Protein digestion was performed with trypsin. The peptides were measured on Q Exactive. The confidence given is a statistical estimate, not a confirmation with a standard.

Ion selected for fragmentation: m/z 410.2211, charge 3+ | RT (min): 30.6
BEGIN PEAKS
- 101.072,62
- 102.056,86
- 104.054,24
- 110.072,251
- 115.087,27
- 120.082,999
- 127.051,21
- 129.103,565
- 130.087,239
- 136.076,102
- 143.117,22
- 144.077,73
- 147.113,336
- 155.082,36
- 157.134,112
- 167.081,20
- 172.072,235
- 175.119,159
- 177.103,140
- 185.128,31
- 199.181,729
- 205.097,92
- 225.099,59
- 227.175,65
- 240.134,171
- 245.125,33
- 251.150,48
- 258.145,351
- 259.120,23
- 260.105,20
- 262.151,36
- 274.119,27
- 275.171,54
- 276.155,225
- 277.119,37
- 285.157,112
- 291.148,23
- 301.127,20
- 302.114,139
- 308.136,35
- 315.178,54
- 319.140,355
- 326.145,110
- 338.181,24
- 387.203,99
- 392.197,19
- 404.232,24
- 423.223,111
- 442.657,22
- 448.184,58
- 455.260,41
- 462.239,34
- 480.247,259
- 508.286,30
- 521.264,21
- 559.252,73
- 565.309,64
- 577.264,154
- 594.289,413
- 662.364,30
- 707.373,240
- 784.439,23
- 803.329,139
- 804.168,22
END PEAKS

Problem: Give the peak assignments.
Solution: 175.119 = y1 | 262.151 = y2 | 508.286 = y4 | 565.309 = y5 | 662.364 = y6 | 326.145 = b3 | 245.125 = y2-NH3 | 387.203 = y7-NH3++ | 308.136 = b3-H2O | 338.181 = internal SHL | 101.072 = Imm-Q | 110.072 = Imm-H | 120.082 = Imm-F

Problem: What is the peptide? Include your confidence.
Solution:
1) TSHLQPGVFSR, confident

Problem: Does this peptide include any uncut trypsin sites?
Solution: The peptide contains none.

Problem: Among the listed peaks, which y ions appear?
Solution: y1, y2, y4, y5 and y6.